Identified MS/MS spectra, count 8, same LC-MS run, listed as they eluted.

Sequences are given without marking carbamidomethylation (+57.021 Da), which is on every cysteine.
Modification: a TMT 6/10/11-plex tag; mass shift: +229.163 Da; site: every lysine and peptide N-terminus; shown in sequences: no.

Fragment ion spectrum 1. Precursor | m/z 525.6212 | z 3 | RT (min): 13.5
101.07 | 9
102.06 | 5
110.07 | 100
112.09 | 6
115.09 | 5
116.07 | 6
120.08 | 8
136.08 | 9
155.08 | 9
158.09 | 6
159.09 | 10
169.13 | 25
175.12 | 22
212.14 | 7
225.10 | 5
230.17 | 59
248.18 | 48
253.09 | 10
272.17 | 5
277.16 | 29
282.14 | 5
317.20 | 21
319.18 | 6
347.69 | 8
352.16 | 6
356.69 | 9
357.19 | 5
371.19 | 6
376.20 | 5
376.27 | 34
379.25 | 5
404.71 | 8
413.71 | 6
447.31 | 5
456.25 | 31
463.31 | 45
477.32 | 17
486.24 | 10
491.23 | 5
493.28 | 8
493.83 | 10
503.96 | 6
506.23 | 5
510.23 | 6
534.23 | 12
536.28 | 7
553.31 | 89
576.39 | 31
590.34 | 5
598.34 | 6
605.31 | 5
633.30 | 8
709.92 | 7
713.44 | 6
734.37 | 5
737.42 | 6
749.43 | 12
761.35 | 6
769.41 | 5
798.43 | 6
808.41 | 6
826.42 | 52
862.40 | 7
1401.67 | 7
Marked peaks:
y1 +R: 175.12
y2 +P: 272.17
y4 +PS: 456.25
y5 +P: 553.31
y5(2+): 277.16
y7 +PV: 749.43
b1 +S: 317.20
b4 +PPS: 598.34
b7 +GGG: 769.41
b8 +G: 826.42
y1-17: 158.09
y5-17: 536.28
b8-18: 808.41
a8: 798.43
internal-PPS: 282.14
imm(R-17): 112.09
whole tag: 230.17
Candidate: SPPSGGGGPVPPSPR
Confidence in the match: 99%
Modified residues: only the fixed ones | Precursor mass error: +0.1 ppm | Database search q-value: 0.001 | Organism: Gallus gallus

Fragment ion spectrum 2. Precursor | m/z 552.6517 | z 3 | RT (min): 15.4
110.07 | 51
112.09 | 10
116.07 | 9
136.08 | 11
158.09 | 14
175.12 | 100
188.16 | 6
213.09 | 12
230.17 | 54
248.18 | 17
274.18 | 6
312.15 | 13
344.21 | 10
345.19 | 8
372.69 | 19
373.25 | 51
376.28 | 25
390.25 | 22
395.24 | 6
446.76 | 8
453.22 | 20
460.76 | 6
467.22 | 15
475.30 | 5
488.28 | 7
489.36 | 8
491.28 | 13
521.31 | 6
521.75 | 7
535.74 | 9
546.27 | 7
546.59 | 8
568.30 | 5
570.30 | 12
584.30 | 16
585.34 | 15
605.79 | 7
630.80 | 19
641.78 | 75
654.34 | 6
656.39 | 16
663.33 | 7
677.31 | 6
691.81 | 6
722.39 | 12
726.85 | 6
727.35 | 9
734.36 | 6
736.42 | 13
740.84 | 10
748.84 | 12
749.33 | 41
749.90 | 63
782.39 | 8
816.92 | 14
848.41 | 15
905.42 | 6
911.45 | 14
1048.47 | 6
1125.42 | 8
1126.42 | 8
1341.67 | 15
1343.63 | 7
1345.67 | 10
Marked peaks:
y1 +K: 376.28
y2 +I: 489.36
y4 +SC: 736.42
y7(2+) +KSM: 656.39
b1 +D: 345.19
b3(2+) +KS: 395.24
b4(2+) +M: 460.76
b6(2+) +SC: 584.30
whole tag: 230.17
Candidate: DKSMSCIK
Confidence in the match: 90%
Modified residues: only the fixed ones | Precursor mass error: -1.3 ppm | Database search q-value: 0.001 | Organism: Gallus gallus

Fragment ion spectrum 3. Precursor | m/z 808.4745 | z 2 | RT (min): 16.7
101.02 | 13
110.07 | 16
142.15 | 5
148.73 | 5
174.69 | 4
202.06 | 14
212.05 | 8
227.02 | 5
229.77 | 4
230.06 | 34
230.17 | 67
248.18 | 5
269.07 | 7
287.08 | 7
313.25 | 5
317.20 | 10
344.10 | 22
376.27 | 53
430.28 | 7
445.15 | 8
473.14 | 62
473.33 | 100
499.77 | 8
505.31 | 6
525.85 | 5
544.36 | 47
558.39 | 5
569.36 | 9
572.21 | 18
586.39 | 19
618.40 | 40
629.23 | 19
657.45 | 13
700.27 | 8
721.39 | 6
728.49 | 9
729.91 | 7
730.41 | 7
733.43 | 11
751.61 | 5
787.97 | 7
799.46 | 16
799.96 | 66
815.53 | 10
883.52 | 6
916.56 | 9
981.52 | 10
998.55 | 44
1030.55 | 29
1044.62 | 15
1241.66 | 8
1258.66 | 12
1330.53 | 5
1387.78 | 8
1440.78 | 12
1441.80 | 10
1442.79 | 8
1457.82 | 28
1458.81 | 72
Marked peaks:
y1 +K: 376.27
y2 +E: 505.31
y3 +L: 618.40
y4 +D: 733.43
y7 +PAE: 1030.55
b1 +S: 317.20
b2 +L: 430.28
b3 +R: 586.39
b6 +PAE: 883.52
b7(2+) +D: 499.77
b3-17: 569.36
b7-17: 981.52
a3: 558.39
prec-18(2+): 799.46
prec-17(2+): 799.96
whole tag: 230.17
Candidate: SLRPAEDLEK
Confidence in the match: 99%
Modified residues: only the fixed ones | Precursor mass error: -0.1 ppm | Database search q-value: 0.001

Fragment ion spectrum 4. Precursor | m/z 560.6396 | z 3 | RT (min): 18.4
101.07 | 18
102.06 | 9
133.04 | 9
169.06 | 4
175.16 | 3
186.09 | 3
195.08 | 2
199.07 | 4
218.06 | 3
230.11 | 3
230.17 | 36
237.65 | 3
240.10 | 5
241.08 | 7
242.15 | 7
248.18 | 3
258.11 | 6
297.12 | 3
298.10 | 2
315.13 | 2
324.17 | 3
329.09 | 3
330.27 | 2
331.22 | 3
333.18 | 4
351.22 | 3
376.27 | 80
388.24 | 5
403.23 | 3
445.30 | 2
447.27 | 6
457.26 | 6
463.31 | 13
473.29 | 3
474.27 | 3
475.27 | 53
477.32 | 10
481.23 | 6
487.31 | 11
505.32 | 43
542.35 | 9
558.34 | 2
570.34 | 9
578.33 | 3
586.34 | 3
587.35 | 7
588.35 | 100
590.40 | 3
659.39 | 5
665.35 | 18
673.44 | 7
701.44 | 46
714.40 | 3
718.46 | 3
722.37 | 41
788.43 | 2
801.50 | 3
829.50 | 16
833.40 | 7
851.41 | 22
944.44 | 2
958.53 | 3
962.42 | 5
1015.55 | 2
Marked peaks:
y1 +K: 376.27
y2 +E: 505.32
y3 +C: 665.35
y3(2+): 333.18
y4 +G: 722.37
y5 +E: 851.41
b1 +T: 331.22
b2 +G: 388.24
b3 +S: 475.27
b4 +I: 588.35
b5 +L: 701.44
b6 +Q: 829.50
b7 +E: 958.53
b8 +G: 1015.55
y2-18: 487.31
y3-18(2+): 324.17
y5-18: 833.40
y6-18(2+): 481.23
b3-18: 457.26
b4-18: 570.34
a3: 447.27
a5: 673.44
a6: 801.50
internal-GC: 218.06
internal-QE-28: 230.11
internal-QE-18: 240.10
internal-LQ: 242.15
internal-QE: 258.11
internal-QEG-18: 297.12
internal-QEG: 315.13
imm(Q): 101.07
imm(E): 102.06
imm(C(cam)): 133.04
whole tag: 230.17
Candidate: TGSILQEGCEK
Confidence in the match: 99%
Modified residues: only the fixed ones | Precursor mass error: +0.2 ppm | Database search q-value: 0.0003 | Organism: Gallus gallus

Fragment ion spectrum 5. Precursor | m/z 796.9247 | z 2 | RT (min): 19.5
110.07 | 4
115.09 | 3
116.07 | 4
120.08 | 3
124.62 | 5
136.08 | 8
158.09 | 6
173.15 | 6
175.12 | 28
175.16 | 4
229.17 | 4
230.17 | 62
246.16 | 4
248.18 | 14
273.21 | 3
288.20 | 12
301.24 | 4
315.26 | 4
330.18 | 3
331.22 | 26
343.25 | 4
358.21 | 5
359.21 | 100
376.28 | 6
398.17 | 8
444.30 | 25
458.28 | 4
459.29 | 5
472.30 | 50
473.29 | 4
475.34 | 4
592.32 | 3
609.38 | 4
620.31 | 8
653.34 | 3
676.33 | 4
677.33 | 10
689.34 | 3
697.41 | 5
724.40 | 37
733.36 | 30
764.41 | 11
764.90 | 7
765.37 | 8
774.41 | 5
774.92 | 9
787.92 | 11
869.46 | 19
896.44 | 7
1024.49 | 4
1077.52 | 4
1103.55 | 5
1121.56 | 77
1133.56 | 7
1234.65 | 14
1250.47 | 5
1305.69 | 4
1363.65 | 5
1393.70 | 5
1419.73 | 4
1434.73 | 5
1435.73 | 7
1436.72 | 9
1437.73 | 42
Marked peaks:
y1 +R: 175.12
y2 +A: 246.16
y6: 724.40
y8 +GD: 896.44
y9 +Q: 1024.49
y10 +P: 1121.56
y11 +I: 1234.65
b1 +E: 359.21
b2 +I: 472.30
b4 +PQ: 697.41
b6 +GD: 869.46
b8 +YT: 1133.56
y1-17: 158.09
y3-17: 330.18
y10-18: 1103.55
a1: 331.22
a2: 444.30
prec-18(2+): 787.92
internal-PQGD: 398.17
imm(Y): 136.08
whole tag: 230.17
Candidate: EIPQGDYTITAR
Confidence in the match: 99%
Modified residues: only the fixed ones | Precursor mass error: -3.8 ppm | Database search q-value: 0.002 | Organism: Gallus gallus

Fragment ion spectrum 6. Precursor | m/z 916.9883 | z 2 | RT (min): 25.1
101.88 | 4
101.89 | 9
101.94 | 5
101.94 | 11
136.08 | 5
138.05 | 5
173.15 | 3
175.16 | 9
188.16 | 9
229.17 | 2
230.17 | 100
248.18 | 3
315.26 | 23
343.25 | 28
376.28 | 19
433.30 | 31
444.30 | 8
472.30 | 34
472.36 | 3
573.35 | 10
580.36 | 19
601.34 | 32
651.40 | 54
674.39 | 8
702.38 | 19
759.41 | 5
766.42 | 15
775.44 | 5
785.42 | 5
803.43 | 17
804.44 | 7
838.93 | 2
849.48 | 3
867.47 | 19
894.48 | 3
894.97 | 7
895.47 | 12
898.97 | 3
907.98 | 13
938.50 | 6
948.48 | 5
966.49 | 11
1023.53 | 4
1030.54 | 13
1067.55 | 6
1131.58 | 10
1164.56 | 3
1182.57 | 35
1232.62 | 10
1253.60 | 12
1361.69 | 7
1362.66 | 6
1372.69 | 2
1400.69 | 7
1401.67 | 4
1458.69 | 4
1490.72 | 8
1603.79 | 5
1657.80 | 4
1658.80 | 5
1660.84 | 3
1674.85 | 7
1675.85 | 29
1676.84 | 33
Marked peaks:
y1 +K: 376.28
y2 +G: 433.30
y3 +F: 580.36
y4 +A: 651.40
y5 +D: 766.42
y6 +T: 867.47
y7 +Y: 1030.54
y8 +T: 1131.58
y9 +T: 1232.62
y10 +E: 1361.69
y11 +E: 1490.72
b1 +L: 343.25
b2 +E: 472.30
b3 +E: 601.34
b4 +T: 702.38
b5 +T: 803.43
b6 +Y: 966.49
b7 +T: 1067.55
b8 +D: 1182.57
b9 +A: 1253.60
b5-18: 785.42
b6-18: 948.48
b8-18: 1164.56
a1: 315.26
a2: 444.30
a3: 573.35
a4: 674.39
a5: 775.44
a6: 938.50
prec-18(2+): 907.98
imm(Y): 136.08
whole tag: 230.17
Candidate: LEETTYTDAFGK
Confidence in the match: 99%
Modified residues: only the fixed ones | Precursor mass error: +0.6 ppm | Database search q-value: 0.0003 | Organism: Gallus gallus

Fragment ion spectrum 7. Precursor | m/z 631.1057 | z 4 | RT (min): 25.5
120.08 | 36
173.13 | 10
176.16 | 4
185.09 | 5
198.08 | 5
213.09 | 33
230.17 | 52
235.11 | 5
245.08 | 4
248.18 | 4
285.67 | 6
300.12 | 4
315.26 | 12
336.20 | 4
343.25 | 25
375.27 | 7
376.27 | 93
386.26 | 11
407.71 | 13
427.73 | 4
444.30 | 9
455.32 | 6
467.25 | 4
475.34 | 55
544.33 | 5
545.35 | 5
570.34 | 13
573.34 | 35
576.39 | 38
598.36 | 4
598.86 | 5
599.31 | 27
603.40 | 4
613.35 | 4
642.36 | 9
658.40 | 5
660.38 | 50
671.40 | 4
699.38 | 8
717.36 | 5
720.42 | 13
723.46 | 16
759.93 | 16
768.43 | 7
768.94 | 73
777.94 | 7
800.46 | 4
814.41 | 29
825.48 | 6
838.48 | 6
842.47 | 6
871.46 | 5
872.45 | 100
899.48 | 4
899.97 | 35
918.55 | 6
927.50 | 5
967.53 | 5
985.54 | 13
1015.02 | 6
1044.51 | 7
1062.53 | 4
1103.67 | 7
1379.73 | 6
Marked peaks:
y1 +K: 376.27
y2 +V: 475.34
y3 +T: 576.39
y4 +F: 723.46
y5 +D: 838.48
y6 +E: 967.53
y9(2+) +PKD: 768.94
y10(2+) +L: 825.48
b1 +I: 343.25
b2 +T: 444.30
b3 +E: 573.34
b4 +S: 660.38
b6 +PD: 872.45
b7 +L: 985.54
b10(2+) +PKD: 777.94
b11(2+) +E: 842.47
b12(2+) +D: 899.97
y9-18(2+): 759.93
b4-18: 642.36
b14-18(2+): 1015.02
a1: 315.26
a3: 545.35
internal-SP: 185.09
internal-PD: 213.09
internal-DE: 245.08
internal-SPD: 300.12
internal-PK: 455.32
internal-PKD: 570.34
internal-PKDE: 699.38
internal-KDED: 717.36
internal-PKDED: 814.41
imm(F): 120.08
whole tag: 230.17
Candidate: ITESPDLPKDEDFTVK
Confidence in the match: 99%
Modified residues: only the fixed ones | Precursor mass error: +0.2 ppm | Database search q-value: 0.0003 | Organism: Gallus gallus

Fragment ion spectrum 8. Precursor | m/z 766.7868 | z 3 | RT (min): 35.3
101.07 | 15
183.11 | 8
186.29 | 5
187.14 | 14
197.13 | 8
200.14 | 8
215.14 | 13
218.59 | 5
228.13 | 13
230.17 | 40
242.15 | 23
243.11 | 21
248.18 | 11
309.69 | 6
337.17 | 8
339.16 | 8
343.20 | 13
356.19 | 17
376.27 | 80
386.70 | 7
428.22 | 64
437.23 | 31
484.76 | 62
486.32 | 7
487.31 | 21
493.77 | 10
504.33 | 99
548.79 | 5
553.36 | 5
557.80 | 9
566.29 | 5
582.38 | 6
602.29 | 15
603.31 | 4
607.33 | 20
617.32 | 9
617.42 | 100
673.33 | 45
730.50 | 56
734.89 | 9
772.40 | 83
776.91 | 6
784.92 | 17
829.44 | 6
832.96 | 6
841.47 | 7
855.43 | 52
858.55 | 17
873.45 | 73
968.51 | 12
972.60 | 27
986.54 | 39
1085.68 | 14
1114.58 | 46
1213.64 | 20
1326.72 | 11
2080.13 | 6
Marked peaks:
y1 +K: 376.27
y2 +Q: 504.33
y3 +I: 617.42
y4 +L: 730.50
y5 +Q: 858.55
y6 +N: 972.60
y7 +L: 1085.68
b3 +ENE: 602.29
b4 +A: 673.33
b5 +V: 772.40
b6 +T: 873.45
b7 +I: 986.54
b8 +Q: 1114.58
b9 +V: 1213.64
b10 +L: 1326.72
y2-18: 486.32
y2-17: 487.31
b6-18: 855.43
b7-18: 968.51
internal-TI-28: 187.14
internal-TI-18: 197.13
internal-QV-28: 200.14
internal-TI: 215.14
internal-QV: 228.13
internal-IQ: 242.15
internal-NQ: 243.11
internal-TIQ: 343.20
internal-LNQ: 356.19
imm(Q): 101.07
whole tag: 230.17
Candidate: ENEAVTIQVLNQLIQK
Confidence in the match: 99%
Modified residues: only the fixed ones | Precursor mass error: +1.1 ppm | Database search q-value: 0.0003

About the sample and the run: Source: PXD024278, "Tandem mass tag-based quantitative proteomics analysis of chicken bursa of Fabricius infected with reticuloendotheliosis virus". The sample was sourced from Gallus gallus. The study examines how reticuloendotheliosis virus infection changes the proteome of the chicken bursa of Fabricius over time. Uninfected control chickens were compared with chickens 7, 14, 21 and 28 days after intraperitoneal infection, three chickens per group, using TMT labelling with all groups pooled in each multiplexed set. The protease used was trypsin. Measured on Q Exactive Plus (HCD).